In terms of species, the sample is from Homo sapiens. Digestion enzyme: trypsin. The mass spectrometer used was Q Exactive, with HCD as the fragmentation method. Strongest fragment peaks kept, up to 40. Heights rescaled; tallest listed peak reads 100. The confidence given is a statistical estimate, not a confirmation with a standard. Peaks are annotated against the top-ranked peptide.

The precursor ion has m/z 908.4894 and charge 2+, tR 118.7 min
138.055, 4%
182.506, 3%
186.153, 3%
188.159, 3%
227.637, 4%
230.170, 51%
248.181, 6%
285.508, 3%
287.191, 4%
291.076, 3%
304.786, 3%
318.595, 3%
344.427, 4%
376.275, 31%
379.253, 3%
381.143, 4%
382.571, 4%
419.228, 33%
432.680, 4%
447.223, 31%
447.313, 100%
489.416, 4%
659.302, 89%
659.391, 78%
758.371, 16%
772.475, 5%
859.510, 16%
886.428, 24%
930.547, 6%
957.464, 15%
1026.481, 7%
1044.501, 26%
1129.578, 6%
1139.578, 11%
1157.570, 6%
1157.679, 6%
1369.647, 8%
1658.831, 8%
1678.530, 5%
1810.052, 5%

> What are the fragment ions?
376.275 → y1
447.313 → y2
659.391 → y4
772.475 → y5
859.510 → y6
930.547 → y7
1157.679 → y9
287.191 → b1
447.223 → b2
659.302 → b4
758.371 → b5
886.428 → b6
957.464 → b7
1044.501 → b8
1157.570 → b9
1369.647 → b11
1026.481 → b8-18
1139.578 → b9-18
419.228 → a2
230.170 → cleaved tag

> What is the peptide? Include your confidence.
1. [+229.1629]-GC[+57.0215]PDVQASLPDAK[+229.1629] 0.99

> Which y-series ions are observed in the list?
y1, y2, y4, y5, y6, y7 and y9.